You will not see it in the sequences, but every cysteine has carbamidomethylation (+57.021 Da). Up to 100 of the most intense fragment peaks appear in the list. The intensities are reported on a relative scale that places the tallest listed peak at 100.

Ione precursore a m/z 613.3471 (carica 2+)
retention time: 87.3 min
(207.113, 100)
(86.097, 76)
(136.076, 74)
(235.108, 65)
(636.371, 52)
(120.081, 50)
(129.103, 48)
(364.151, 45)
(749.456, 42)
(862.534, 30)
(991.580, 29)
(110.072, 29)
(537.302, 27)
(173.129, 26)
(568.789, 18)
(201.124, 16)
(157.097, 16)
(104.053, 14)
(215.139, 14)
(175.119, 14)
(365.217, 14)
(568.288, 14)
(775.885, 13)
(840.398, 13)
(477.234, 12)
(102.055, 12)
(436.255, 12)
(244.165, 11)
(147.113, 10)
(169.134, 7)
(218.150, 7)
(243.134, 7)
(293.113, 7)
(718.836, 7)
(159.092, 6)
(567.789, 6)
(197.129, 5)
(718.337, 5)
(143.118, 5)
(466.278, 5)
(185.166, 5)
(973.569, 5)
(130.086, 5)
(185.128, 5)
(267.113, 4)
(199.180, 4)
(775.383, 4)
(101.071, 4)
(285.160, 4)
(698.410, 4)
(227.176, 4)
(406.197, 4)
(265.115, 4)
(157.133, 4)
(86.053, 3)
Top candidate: AYELIVTAFAK
Est. probability: 0.99
Elemental formula: C59H92N12O16 | Calculated mass: 1224.6754 Da | Error: +3.4 ppm | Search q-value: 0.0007 | Neutral mass: 1224.680 Da | Residues the ladder does not order: A1-Y2
What each peak is: 86.097 [immonium L/I]; 102.055 [immonium E]; 120.081 [immonium F]; 129.103 [y(1)-H2O]; 130.086 [y(1)-NH3]; 136.076 [immonium Y]; 147.113 [y(1)]; 199.180 [LI-CO internal]; 201.124 [y(2)-NH3]; 207.113 [a(2)]; 215.139 [EL-CO internal]; 218.150 [y(2)]; 227.176 [LI internal]; 235.108 [b(2)]; 243.134 [EL internal]; 293.113 [YE internal]; 364.151 [b(3)]; 365.217 [y(3)]; 406.197 [YEL internal]; 436.255 [y(4)]; 477.234 [b(4)]; 537.302 [y(5)]; 636.371 [y(6)]; 749.456 [y(7)]; 862.534 [y(8)]; 973.569 [y(9)-H2O]; 991.580 [y(9)]

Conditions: Sample origin: Methylocystis hydrogenophila. Sample details: strain: SC2; material: cells. Proteolysis was carried out with trypsin. Data were collected on Q Exactive.